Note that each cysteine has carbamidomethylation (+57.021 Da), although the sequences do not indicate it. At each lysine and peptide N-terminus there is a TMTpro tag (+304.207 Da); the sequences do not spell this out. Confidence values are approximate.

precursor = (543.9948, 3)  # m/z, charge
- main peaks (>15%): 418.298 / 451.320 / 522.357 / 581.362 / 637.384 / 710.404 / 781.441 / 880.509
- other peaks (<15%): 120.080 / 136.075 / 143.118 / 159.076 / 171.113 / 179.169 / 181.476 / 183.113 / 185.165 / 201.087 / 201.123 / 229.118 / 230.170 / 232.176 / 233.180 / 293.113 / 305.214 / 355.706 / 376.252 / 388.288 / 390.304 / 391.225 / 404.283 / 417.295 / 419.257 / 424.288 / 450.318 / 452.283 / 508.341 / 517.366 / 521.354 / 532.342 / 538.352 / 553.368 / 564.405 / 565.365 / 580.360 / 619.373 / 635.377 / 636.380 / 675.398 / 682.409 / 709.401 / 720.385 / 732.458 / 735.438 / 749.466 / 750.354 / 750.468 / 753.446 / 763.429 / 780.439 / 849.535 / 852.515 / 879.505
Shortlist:
  LYEAVIDAK	firm
Mods: only the fixed ones
Formula: C63[13C]14H126N12[15N]4O21
Theoretical neutral mass: 1628.9635 Da
Error: -0.5 ppm
Cleavages seen: 8 of 8
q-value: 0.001
Residues the ladder does not order: none
Peaks accounted for:
451.32,y1+
522.36,y2+
637.38,y3+
750.47,y4+
849.54,y5+
418.30,b1+
581.36,b2+
710.40,b3+
781.44,b4+
880.51,b5+
619.37,y3-H2O+
732.46,y4-H2O+
763.43,b4-H2O+
390.30,a1+
553.37,a2+
682.41,a3+
753.45,a4+
852.52,a5+
143.12,internal AV-CO
171.11,internal AV
201.09,internal EA
201.12,internal ID-CO
229.12,internal ID
293.11,internal YE
136.08,immonium Y
305.21,intact tag

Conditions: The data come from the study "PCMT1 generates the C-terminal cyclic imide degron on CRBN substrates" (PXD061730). The study's record names Homo sapiens and Mus musculus. The sample: run type: fraction series; material: hippocampus; tmt channels: wild type and Crbn knockout mice (4 each); fraction: 10. Enzymatic digestion was performed using trypsin. Which instrument and fragmentation? Orbitrap Eclipse and HCD.